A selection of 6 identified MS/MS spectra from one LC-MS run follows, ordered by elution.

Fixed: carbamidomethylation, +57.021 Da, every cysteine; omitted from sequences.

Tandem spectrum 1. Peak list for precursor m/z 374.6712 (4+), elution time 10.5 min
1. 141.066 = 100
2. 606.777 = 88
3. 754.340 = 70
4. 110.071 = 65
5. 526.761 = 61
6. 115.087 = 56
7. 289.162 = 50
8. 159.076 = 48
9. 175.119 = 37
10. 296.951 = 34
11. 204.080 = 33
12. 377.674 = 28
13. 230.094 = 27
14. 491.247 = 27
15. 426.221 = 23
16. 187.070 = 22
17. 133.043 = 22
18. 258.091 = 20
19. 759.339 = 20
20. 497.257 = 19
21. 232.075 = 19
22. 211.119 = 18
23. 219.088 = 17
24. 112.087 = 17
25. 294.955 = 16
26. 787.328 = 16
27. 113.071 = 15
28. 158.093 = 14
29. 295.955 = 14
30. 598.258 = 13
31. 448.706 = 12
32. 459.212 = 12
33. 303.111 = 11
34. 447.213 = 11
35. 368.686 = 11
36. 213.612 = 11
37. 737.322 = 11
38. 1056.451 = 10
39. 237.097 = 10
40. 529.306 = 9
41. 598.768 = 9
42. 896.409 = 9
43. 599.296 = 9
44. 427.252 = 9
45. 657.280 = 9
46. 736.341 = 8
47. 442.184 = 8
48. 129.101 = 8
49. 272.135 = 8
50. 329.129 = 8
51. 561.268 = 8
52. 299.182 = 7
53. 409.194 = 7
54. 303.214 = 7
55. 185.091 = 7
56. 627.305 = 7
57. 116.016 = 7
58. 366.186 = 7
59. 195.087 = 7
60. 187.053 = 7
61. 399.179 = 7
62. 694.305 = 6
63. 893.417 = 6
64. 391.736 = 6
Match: ADPCAARPCAHGGR
ID confidence: 99%
Lower-ranked matches: none in contention
Modified residues: only the fixed ones; Calculated mass: 1494.6568 Da; Matched intensity: 61%
Assigned peaks: y11++ = 606.777; y7+ = 754.340; immonium H = 110.071; y10++ = 526.761; y3+ = 289.162; a2+ = 159.076; y1+ = 175.119; int(CA-CO) = 204.080; y7++ = 377.674; int(PC-CO) = 230.094; y9++ = 491.247; y4+ = 426.221; b2+ = 187.070; immonium C(cam) = 133.043; int(PC) = 258.091; y5+ = 497.257; int(CA) = 232.075; immonium R-NH3 = 112.087; y1-NH3+ = 158.093; y11-NH3++ = 598.258; int(CAAR) = 459.212; int(CAA) = 303.111; y8-NH3++ = 447.213; y4++ = 213.612; y3-NH3+ = 272.135; int(PCA) = 329.129; int(AAR) = 299.182; y4-NH3+ = 409.194; int(HG) = 195.087; y8-NH3+ = 893.417

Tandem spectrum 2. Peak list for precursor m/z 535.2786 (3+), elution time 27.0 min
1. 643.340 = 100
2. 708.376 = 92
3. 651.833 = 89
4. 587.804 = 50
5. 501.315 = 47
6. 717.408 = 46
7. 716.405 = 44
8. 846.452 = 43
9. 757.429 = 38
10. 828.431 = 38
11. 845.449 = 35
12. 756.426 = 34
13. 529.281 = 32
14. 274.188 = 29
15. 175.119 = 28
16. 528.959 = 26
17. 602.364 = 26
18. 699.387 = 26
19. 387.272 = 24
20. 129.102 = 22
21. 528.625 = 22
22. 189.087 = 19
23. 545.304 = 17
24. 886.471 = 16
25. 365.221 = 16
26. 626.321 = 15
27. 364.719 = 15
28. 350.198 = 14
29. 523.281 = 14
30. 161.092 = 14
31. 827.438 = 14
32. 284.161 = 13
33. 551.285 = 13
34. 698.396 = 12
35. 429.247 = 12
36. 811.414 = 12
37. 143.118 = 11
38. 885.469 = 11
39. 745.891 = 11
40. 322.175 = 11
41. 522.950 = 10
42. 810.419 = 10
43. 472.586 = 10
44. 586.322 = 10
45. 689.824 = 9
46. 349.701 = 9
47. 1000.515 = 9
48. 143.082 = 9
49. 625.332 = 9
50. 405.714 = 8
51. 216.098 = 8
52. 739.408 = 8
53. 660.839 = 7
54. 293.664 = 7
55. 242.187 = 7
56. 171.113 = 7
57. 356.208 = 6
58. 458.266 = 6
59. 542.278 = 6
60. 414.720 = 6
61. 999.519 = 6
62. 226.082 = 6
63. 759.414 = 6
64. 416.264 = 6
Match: STLQGRGEMVEQLR
ID confidence: 99%
Lower-ranked matches: none in contention
Modified residues: none; Calculated mass: 1602.8148 Da; Matched intensity: 29%
Assigned peaks: y12++ = 708.376; y11++ = 651.833; y10++ = 587.804; precursor-H2O+++ = 529.281; y1+ = 175.119; b2+ = 189.087; y4+ = 545.304; b6-NH3+ = 626.321; a2+ = 161.092; b3-H2O+ = 284.161; y12+++ = 472.586; y3+ = 416.264
Further peaks fit a co-eluting peptide: KLSEQGIENTNIVR/3 at m/z 534.29, with b2+ = 242.187; y2+ = 274.188; y3+ = 387.272; y4+ = 501.315; b5+ = 586.322; y5+ = 602.364; b6+ = 643.340; y6+ = 716.405; b7+ = 756.426; y7+ = 845.449; b8+ = 885.469

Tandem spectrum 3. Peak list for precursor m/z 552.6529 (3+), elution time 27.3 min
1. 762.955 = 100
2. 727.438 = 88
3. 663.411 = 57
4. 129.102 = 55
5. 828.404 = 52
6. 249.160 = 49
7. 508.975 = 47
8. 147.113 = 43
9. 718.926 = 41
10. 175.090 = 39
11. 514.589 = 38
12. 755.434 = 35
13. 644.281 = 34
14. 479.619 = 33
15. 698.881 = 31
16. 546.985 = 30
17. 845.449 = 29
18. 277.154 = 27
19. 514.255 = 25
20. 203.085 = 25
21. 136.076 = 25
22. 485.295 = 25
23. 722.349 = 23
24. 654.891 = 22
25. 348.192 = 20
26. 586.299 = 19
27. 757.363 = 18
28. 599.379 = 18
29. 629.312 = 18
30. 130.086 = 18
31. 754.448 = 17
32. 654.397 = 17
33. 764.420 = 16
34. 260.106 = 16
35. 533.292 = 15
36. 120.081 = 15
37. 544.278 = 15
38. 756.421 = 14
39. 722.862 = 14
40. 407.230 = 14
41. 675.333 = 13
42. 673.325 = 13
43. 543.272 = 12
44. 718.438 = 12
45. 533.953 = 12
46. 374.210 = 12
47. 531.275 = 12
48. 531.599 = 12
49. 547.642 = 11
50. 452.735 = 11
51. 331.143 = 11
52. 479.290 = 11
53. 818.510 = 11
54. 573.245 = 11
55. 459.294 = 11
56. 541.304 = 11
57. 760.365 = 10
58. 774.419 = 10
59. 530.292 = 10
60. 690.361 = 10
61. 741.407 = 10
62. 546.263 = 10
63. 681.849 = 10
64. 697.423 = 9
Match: MAQQNMKVRPVLLK
ID confidence: 99%
Lower-ranked matches: none in contention
Modified residues: none; Calculated mass: 1654.9375 Da; Matched intensity: 44%
Assigned peaks: y13++ = 762.955; y12++ = 727.438; y11++ = 663.411; y1-H2O+ = 129.102; y13+++ = 508.975; y1+ = 147.113; y12-NH3++ = 718.926; a2+ = 175.090; b12++ = 698.881; b2+ = 203.085; y12+++ = 485.295; y11-NH3++ = 654.891; y10++ = 599.379; y1-NH3+ = 130.086; y13-NH3++ = 754.448; b9++ = 544.278; b3+ = 331.143; b5+ = 573.245

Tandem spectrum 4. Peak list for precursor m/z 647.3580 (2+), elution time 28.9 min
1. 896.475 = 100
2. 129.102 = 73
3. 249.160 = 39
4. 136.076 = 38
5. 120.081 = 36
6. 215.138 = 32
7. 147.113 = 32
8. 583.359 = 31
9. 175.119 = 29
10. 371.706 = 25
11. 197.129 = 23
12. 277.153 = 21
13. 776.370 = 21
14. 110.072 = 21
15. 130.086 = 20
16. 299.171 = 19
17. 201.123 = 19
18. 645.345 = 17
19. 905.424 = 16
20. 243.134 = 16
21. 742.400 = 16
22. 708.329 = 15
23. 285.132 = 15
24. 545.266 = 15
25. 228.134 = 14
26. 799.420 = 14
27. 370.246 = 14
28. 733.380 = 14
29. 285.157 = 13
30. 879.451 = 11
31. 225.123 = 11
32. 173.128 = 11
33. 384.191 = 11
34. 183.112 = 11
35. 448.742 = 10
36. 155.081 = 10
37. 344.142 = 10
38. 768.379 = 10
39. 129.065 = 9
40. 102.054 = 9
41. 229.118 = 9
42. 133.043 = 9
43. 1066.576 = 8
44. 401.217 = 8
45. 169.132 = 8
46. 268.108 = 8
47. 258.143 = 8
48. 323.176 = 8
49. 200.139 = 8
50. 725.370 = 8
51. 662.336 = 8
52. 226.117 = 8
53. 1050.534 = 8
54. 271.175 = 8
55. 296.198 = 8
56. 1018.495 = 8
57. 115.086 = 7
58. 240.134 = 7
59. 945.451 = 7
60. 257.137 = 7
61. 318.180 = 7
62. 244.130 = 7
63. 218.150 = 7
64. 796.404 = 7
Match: GAVGLPGPPGMRGK
ID confidence: 99%
Lower-ranked matches: none in contention
Modified residues: none; Calculated mass: 1292.7023 Da; Matched intensity: 36%
Assigned peaks: y9+ = 896.475; y1-H2O+ = 129.102; y1+ = 147.113; y7++ = 371.706; y1-NH3+ = 130.086; y6+ = 645.345; y7+ = 742.400; b3+ = 228.134; y8+ = 799.420; b4+ = 285.157; y9-NH3+ = 879.451; y9++ = 448.742; b2+ = 129.065; y11+ = 1066.576; a3+ = 200.139; y7-NH3+ = 725.370

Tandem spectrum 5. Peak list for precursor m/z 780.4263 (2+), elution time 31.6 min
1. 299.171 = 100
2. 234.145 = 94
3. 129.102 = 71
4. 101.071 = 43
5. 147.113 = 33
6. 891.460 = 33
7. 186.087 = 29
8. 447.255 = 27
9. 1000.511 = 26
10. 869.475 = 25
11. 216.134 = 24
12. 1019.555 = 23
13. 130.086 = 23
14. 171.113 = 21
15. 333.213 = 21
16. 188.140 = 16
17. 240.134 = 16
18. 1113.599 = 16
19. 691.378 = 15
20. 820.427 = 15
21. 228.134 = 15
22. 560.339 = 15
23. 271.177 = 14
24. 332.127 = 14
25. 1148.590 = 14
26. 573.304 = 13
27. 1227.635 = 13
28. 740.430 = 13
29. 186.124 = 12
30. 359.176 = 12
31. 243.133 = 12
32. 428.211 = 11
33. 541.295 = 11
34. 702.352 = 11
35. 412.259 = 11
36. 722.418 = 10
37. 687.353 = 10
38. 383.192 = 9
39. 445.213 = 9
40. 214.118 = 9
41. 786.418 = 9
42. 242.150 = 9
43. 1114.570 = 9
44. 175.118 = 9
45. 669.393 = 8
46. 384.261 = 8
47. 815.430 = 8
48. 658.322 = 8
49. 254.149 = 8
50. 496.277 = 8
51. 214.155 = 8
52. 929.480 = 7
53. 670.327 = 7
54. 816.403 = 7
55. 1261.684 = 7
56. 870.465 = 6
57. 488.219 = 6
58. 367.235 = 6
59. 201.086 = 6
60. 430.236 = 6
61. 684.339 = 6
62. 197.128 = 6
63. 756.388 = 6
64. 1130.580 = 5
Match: LGQLEKAEMLNVSK
ID confidence: 99%
Lower-ranked matches: none in contention
Modified residues: none; Calculated mass: 1558.8389 Da; Matched intensity: 82%
Assigned peaks: b3+ = 299.171; y2+ = 234.145; y1-H2O+ = 129.102; immonium Q = 101.071; y1+ = 147.113; y8+ = 891.460; int(GQ) = 186.087; y4+ = 447.255; b9+ = 1000.511; b8+ = 869.475; y2-H2O+ = 216.134; y9+ = 1019.555; y1-NH3+ = 130.086; b2+ = 171.113; y3+ = 333.213; b10+ = 1113.599; y6+ = 691.378; y7+ = 820.427; int(LN) = 228.134; y5+ = 560.339; a3+ = 271.177; int(AEM) = 332.127; y10+ = 1148.590; b11+ = 1227.635; b7+ = 740.430; int(NV-CO) = 186.124; int(MLN) = 359.176; int(LE) = 243.133; int(GQLE) = 428.211; b5+ = 541.295; b4+ = 412.259; b7-H2O+ = 722.418; int(AEML) = 445.213; int(NV) = 214.118; int(QL) = 242.150; b6+ = 669.393; a4+ = 384.261; int(QL-CO) = 214.155; y11+ = 1261.684; int(EMLN) = 488.219; int(AE) = 201.086; y10-H2O+ = 1130.580

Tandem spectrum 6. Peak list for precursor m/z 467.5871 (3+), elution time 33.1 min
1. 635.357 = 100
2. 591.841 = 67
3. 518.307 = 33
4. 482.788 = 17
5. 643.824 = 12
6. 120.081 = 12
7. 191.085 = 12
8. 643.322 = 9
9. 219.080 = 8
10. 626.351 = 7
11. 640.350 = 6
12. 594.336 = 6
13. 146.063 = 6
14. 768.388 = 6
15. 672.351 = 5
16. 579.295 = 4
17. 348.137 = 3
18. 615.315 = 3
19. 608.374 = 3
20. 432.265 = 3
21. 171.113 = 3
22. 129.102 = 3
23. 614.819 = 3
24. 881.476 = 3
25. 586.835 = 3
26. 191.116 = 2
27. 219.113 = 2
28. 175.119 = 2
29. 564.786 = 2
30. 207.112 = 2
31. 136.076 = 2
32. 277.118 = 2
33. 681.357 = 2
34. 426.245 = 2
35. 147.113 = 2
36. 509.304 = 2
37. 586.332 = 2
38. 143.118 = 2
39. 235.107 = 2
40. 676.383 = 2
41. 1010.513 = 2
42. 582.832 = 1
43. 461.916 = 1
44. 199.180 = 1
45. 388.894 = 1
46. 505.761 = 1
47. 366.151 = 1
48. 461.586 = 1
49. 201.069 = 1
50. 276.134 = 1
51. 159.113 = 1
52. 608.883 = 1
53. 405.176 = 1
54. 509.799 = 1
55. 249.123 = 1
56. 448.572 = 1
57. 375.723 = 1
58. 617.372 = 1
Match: MSFATLRPAPPGR
ID confidence: 99%
Lower-ranked matches: none in contention
Modified residues: none; Calculated mass: 1399.7394 Da; Matched intensity: 75%
Assigned peaks: y12++ = 635.357; y11++ = 591.841; y10++ = 518.307; y9++ = 482.788; immonium F = 120.081; a2+ = 191.085; b2+ = 219.080; y12-H2O++ = 626.351; y6+ = 594.336; b3-H2O+ = 348.137; y8++ = 432.265; int(FA-CO) = 191.116; int(FA) = 219.113; y1+ = 175.119; int(SF-CO) = 207.112; y4+ = 426.245; y10-H2O++ = 509.304; int(SF) = 235.107; y11-H2O++ = 582.832; precursor-NH3+++ = 461.916; b3+ = 366.151; precursor-H2O+++ = 461.586; b2-H2O+ = 201.069; y7++ = 375.723

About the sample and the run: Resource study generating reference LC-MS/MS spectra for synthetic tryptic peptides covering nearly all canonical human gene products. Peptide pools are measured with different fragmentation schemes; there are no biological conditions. Sample conditions: run type: standard. Fragmented using HCD. Source: synthetic peptides.